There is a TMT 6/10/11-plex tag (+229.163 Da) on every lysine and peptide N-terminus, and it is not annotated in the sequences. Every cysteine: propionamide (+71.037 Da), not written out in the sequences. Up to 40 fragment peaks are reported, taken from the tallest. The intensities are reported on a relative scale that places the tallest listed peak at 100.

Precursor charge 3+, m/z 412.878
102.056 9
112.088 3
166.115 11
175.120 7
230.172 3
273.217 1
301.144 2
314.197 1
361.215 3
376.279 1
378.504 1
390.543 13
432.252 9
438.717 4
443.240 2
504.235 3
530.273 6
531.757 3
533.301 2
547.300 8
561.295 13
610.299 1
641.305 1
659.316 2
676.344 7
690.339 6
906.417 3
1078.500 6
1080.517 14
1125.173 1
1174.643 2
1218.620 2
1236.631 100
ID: MAEESERR
Assignment confidence: secure
Lower-ranked matches: -
Formula: C46[13C]4H86N15[15N]O18S | Matched intensity: 81% | Cleavages seen: 6 of 7 | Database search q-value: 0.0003 | Protein match: Merlin (Nf2, P46662) | Protein's organism: Mus musculus | Residues the ladder does not order: S5-E6
Peak annotations:
102.056	imm(E)
112.088	imm(R-17)
166.115	y2(2+)
175.120	y1
230.172	cleaved tag
314.197	y2-17
361.215	b1
432.252	b2
438.717	y7(2+)
443.240	y3-17
530.273	y4-17
531.757	b7(2+)
533.301	a3
547.300	y4
561.295	b3
659.316	y5-17
676.344	y5
690.339	b4
906.417	b6
1236.631	parent

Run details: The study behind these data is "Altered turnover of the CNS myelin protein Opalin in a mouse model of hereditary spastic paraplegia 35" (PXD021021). Source species: Mus musculus. The sample: material: brain myelin; mixed conditions: wild type and FA2H knockout at 6, 13 and 17 months. The enzyme used for digestion was trypsin. Instrument for these spectra: LTQ Orbitrap Velos. The software merged each recognised isotope cluster into one peak at charge 1.